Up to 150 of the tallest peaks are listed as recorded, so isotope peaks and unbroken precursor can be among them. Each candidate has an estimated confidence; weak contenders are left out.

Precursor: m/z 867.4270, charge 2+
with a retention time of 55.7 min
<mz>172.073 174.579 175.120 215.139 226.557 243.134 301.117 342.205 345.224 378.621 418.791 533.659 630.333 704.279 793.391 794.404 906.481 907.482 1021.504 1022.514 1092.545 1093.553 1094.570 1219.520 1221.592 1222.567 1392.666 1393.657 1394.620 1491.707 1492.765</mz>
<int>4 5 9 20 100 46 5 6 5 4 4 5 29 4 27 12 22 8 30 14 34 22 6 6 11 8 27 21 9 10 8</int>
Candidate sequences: {"IEVGNEADLYGNNGLR": "99%"}
Formula: C73H116N22O27; Theoretical neutral mass: 1732.8380 Da; Explained intensity: 63%; Protein: Beta-glucuronidase C-terminal domain-containing protein (FOMPIDRAFT_115130, S8FN45); Neutral mass: 1732.839 Da
Interpreted peaks: [(243.13, "b(2)"), (1092.55, "y(10)"), (1021.50, "y(9)"), (630.33, "y(6)"), (793.39, "y(7)"), (1392.67, "y(13)"), (1093.55, "y(10) isotope"), (906.48, "y(8)"), (215.14, "a(2)"), (1022.51, "y(9) isotope"), (1221.59, "y(11)"), (1491.71, "y(14)"), (175.12, "y(1)"), (907.48, "y(8) isotope"), (342.21, "b(3)"), (345.22, "y(3)"), (301.12, "int(GNE)"), (172.07, "int(GN)")]

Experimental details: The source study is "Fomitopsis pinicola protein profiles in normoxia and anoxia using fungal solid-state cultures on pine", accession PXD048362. Sample organism: Fomitopsis pinicola. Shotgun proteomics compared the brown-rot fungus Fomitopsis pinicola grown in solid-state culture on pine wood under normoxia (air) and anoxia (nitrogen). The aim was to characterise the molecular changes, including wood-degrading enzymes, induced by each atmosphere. Cleavage enzyme: trypsin. Spectrometer: Orbitrap Exploris 480.